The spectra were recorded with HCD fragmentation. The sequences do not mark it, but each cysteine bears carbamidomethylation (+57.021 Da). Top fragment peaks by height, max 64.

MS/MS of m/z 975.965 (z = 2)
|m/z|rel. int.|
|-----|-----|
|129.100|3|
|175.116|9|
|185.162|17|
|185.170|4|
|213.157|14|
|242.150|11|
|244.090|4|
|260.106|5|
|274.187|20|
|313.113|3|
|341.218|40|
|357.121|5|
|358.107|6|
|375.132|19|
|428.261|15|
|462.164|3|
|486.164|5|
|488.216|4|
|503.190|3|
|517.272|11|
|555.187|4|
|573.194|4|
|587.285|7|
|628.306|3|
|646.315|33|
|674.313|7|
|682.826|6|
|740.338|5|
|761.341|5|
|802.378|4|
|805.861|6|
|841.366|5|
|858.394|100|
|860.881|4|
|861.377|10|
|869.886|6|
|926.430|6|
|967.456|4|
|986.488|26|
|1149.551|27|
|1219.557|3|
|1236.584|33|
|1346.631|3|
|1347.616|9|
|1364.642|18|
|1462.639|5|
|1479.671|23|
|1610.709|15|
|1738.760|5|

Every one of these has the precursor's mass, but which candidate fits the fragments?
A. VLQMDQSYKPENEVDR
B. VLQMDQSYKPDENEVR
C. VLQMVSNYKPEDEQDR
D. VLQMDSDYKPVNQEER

Choice B (VLQMDQSYKPDENEVR). Tally of matched b and y ions: 19 for A, 22 for B, 10 for C and 14 for D.

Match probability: 99%
Annotation: 175.116 = y1, 274.187 = y2, 517.272 = y4, 646.315 = y5, 761.341 = y6, 858.394 = y7, 986.488 = y8, 1149.551 = y9, 1236.584 = y10, 1364.642 = y11, 682.826 = y11^2+, 1479.671 = y12, 740.338 = y12^2+, 1610.709 = y13, 805.861 = y13^2+, 1738.760 = y14, 869.886 = y14^2+, 926.430 = y15^2+, 213.157 = b2, 341.218 = b3, 587.285 = b5, 802.378 = b7, 628.306 = y5-H2O, 841.366 = y7-NH3, 1219.557 = y10-NH3, 1346.631 = y11-H2O, 1347.616 = y11-NH3, 674.313 = y11-NH3^2+, 1462.639 = y12-NH3, 860.881 = y14-H2O^2+, 861.377 = y14-NH3^2+, 185.162 = a2, 967.456 = precursor-NH3^2+, 242.150 = internal LQ, 244.090 = internal DQ, 260.106 = internal QM, 375.132 = internal QMD, 462.164 = internal MDQS, 488.216 = internal LQMD, 503.190 = internal QMDQ